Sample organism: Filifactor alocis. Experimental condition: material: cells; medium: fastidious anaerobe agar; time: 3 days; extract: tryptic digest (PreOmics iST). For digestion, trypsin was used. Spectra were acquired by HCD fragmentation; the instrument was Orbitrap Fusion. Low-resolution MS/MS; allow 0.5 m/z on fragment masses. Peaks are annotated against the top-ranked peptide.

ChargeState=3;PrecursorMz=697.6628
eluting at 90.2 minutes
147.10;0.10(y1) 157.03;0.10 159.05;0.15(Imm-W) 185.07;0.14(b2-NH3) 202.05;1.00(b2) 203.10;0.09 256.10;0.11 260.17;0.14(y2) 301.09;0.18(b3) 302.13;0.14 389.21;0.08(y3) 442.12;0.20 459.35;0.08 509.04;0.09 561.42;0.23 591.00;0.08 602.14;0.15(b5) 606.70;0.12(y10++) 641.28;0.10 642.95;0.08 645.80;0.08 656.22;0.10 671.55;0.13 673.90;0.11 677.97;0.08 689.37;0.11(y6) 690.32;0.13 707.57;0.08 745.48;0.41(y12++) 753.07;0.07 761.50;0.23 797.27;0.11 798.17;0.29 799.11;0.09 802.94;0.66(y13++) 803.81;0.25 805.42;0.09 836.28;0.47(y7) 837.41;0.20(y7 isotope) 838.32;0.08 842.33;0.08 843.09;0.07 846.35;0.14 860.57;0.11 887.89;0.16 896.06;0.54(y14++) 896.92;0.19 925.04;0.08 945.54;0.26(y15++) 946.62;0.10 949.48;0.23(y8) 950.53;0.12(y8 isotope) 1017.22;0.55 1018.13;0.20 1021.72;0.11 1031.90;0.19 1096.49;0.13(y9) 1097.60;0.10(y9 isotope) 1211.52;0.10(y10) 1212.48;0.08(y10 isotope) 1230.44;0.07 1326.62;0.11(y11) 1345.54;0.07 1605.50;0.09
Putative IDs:
1) SNVWDYDDFIFKGDELK 99%
Chemical formula: C97H135N21O31; Error: +1.6 ppm; Explained intensity: 51%; Species: Filifactor alocis